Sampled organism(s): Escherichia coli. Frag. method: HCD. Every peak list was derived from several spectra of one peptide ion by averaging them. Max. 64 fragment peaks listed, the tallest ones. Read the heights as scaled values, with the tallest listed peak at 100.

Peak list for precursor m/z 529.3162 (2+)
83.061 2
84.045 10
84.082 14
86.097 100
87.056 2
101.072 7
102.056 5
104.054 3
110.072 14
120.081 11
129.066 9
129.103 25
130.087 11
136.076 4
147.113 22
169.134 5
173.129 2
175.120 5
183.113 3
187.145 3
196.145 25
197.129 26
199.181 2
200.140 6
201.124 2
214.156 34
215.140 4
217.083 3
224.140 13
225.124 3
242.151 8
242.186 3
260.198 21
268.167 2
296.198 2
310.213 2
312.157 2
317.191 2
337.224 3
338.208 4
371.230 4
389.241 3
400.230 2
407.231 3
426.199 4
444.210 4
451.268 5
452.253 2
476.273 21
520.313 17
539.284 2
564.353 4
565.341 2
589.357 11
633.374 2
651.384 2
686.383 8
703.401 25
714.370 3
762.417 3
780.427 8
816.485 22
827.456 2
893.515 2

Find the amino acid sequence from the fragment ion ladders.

The precursor's neutral mass is 1056.618 Da, given m/z 529.3162 and charge 2+.

y series, C-terminal residue first, counted from water plus a proton (19.018):
y1 147.113: +128.095 = K
y2 260.198: +113.085 = L/I
y3 389.241: +129.043 = E
y4 476.273: +87.032 = S
y5 589.357: +113.084 = L/I
y6 703.401: +114.044 = N
y7 816.485: +113.084 = L/I
Intact peptide (MH+) less the final y ion: 241.14 = a gap that may be L/I + Q (this step gives no order)

Partial sequence: [241.14]LNLSELK. Each L may be isoleucine.

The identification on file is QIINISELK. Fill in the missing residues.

241.14 Da is QI, whose residues add up to 241.143.
Total: 1056.618 Da calculated, 1056.618 Da from the precursor.

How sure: 99%
Peak assignments:
147.113 → y_1
260.198 → y_2
389.241 → y_3
476.273 → y_4
589.357 → y_5
703.401 → y_6
816.485 → y_7
242.151 → b_2
129.103 → y_1-H2O
130.087 → y_1-NH3
242.186 → y_2-H2O
371.230 → y_3-H2O
400.230 → y_7-NH3²⁺
224.140 → b_2-H2O
225.124 → b_2-NH3
337.224 → b_3-H2O
338.208 → b_3-NH3
451.268 → b_4-H2O
452.253 → b_4-NH3
564.353 → b_5-H2O
565.341 → b_5-NH3
651.384 → b_6-H2O
780.427 → b_7-H2O
893.515 → b_8-H2O
101.072 → a_1
214.156 → a_2
520.313 → precursor-H2O²⁺
173.129 → internal IS-CO
183.113 → internal IS-H2O
201.124 → internal IS
217.083 → internal SE
444.210 → internal NISE
84.045 → Imm-E-H2O
84.082 → Imm-K-NH3
86.097 → Imm-L/I
87.056 → Imm-N
102.056 → Imm-E